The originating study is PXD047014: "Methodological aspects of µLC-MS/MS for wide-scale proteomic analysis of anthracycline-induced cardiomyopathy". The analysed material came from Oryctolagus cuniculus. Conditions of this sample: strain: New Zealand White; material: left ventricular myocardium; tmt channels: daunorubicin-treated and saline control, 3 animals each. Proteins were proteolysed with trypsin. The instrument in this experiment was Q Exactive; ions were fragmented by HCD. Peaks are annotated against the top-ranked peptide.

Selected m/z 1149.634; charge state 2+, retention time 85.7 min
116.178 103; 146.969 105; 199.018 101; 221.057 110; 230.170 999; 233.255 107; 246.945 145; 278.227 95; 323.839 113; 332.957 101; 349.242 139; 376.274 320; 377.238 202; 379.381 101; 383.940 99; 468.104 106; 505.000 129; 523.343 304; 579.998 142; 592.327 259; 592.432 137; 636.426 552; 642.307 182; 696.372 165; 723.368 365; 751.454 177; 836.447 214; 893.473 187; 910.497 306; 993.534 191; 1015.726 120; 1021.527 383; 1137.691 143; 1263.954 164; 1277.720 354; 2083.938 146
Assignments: y1 +K[TMT6plex] 376.274, y2 +F 523.343, y3 +L 636.426, y4 +D 751.454, y10 1277.720, b1 +[TMT6plex]-F 377.238, b3 +TN 592.327, b4 +M 723.368, b5 +L 836.447, b6 +G 893.473, b7 +Q 1021.527, a1 349.242, a7 993.534, intact tag 230.170
Proposed sequence: [TMT6plex]-FTNMLGQPGSTALDLFK[TMT6plex]
Match confidence: confident
Modified residues: a TMT 6/10/11-plex tag on the N-terminus and a TMT 6/10/11-plex tag on K17
Intensity explained: 61%
Backbone bonds with an ion: 10 of 16